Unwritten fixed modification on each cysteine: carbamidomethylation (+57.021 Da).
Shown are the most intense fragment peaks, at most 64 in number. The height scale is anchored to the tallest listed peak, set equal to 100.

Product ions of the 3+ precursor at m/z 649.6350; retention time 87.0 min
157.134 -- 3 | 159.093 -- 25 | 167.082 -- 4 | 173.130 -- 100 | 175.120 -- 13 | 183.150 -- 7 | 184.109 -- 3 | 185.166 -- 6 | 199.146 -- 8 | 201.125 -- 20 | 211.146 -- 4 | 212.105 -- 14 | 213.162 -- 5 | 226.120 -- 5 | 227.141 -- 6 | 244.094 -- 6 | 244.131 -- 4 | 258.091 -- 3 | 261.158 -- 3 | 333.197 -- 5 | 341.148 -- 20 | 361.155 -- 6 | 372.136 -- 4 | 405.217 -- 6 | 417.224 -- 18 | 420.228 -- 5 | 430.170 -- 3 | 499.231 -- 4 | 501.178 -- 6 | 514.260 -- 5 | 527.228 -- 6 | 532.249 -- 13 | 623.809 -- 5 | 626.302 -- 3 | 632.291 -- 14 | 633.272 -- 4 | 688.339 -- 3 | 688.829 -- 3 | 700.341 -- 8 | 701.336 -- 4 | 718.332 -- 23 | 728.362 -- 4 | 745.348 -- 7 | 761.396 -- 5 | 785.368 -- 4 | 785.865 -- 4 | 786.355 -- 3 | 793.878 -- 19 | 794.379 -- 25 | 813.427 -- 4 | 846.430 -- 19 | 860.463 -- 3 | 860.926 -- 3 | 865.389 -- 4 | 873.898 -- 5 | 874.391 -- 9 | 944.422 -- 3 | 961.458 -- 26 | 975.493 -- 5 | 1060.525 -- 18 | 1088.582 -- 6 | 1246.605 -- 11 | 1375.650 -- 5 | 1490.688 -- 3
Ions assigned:
159.093: imm W
173.130: a2
175.120: y1
184.109: int PN-CO
201.125: b2
212.105: int PN
244.094: int NE
244.131: int DK
258.091: int CP
341.148: int PNE
361.155: b3
372.136: int CPN
417.224: y3
501.178: int CPNE
527.228: int PNEW
532.249: y4
623.809: y9(2+)
626.302: int PNEWV
718.332: y5
745.348: y11(2+)
785.368: y12-NH3(2+)
785.865: y12-NH3(2+) 13C
793.878: y12(2+)
794.379: y12(2+) 13C
846.430: y6
873.898: y13(2+)
944.422: y7-NH3
961.458: y7
1060.525: y8
1246.605: y9
1375.650: y10
Best hit: SLCPNEWVDKWDNQR - firm, 99%
Calculated monoisotopic mass: 1945.8741 Da; Intensity explained: 73%; Bonds covered: 12 of 14; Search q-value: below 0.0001; Species: Bombyx mori; Residues whose order the peaks leave open: S1-L2, N13-Q14

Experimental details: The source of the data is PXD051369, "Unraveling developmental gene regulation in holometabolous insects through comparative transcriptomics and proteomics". Sample origin: Bombyx mori. The sample: material: whole animal; time: egg, freshly laid (white); stage: egg. Proteolytic enzyme: trypsin. Acquired on Orbitrap Exploris 480 with HCD.